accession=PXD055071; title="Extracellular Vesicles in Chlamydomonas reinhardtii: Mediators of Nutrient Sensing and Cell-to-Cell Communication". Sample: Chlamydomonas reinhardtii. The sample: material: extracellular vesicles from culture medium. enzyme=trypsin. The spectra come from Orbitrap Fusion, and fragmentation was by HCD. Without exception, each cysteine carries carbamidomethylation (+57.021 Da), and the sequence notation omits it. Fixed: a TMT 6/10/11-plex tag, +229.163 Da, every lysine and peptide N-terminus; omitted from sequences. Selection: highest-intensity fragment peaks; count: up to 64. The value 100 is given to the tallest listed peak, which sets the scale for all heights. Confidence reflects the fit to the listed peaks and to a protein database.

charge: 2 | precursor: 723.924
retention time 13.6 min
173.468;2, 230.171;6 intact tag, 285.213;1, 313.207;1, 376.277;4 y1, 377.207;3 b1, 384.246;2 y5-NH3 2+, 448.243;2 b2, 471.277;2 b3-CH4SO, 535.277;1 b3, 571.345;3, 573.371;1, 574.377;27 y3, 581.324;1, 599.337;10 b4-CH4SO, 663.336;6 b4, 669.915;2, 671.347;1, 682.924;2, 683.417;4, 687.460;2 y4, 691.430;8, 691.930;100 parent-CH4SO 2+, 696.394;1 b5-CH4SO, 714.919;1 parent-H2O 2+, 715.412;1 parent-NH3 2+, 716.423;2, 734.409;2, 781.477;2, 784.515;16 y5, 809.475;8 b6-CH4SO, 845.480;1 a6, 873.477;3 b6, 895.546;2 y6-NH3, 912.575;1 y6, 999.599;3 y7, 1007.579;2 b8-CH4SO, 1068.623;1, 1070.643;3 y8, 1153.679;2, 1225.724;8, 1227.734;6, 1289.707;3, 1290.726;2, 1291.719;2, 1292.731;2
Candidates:
  M[Oxidation]ASQPIPTK: 0.99
Modifications: oxidation on M1
Molecular formula: C58[13C]8H113N13[15N]2O18S
Theoretical neutral mass: 1445.8318 Da
Share of listed intensity explained: 78%
Cleavages seen: 7 of 8
Organism: Chlamydomonas reinhardtii
Order taken from the database: P7-T8